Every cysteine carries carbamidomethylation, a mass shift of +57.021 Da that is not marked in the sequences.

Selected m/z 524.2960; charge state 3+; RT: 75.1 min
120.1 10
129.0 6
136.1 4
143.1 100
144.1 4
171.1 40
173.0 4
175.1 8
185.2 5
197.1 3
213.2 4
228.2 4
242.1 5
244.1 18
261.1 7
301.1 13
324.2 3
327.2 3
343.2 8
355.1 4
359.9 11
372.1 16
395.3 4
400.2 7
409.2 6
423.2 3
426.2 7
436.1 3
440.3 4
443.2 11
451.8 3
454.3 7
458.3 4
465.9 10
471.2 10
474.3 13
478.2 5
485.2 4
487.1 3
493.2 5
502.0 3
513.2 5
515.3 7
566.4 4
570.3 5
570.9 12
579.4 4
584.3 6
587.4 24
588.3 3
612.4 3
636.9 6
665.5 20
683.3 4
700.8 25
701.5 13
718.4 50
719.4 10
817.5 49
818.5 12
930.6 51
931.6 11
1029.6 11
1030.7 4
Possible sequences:
#1 GLAGDQVLVMLNGKR - confident
Molecular formula: C67H119N21O20S; Precursor error: +0.0 ppm; Observed mass: 1569.866 Da; Order not shown by the fragments: G1-L2, N12-K14
Identified fragments: 143.1: a2 | 171.1: b2 | 175.1: y1 | 242.1: b3 | 343.2: y3-NH3 | 359.9: y6 2+ | 409.2: y7 2+ | 465.9: y8 2+ | 474.3: y4 | 515.3: y9 2+ | 579.4: y10 2+ | 587.4: y5 | 588.3: y5 isotope | 636.9: y11 2+ | 665.5: y12 2+ | 700.8: y13 2+ | 718.4: y6 | 719.4: y6 isotope | 817.5: y7 | 818.5: y7 isotope | 930.6: y8 | 931.6: y8 isotope | 1029.6: y9 | 1030.7: y9 isotope

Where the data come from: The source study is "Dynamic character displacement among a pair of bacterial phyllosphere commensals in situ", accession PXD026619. Organisms in this study: Rhizobium sp. Leaf68 and Sphingomonas sp. Leaf257. Digestion of the proteins employed trypsin. Instrument: Orbitrap Fusion; fragmentation: HCD. The fragment scans are low resolution (about ±0.5 m/z).